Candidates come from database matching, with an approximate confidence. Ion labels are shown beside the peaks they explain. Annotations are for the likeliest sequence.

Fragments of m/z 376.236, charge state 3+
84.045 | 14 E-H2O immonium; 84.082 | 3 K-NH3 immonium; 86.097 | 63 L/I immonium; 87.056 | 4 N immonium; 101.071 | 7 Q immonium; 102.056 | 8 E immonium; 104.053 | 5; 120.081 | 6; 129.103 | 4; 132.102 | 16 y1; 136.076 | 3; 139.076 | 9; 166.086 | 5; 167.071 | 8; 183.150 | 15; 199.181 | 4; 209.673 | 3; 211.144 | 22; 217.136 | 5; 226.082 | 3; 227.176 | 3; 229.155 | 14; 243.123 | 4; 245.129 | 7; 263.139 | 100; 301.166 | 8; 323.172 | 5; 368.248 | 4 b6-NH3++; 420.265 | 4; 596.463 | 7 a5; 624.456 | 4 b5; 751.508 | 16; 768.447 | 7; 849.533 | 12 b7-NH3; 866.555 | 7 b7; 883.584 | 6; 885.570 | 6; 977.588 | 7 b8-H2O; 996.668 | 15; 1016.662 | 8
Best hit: KRLLLQNEL, probability 0.90
Modified residues: none
Chemical formula: C50H91N15O14
Calculated mass: 1125.6870 Da
Intensity explained: 35%
Cleavages seen: 3 of 8
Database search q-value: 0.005
Protein's organism: Homo sapiens
Observed mass: 1125.686 Da
Order taken from the database: K1-L5, Q6-N7

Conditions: The sample derives from Homo sapiens. Sample conditions: material: lung tumor tissue; clinical group: non-small cell lung carcinoma; extract: MHC class I immunoprecipitation (W6/32), eluted peptides. The peptides were analyzed without enzymatic digestion. Recorded on orbitrap.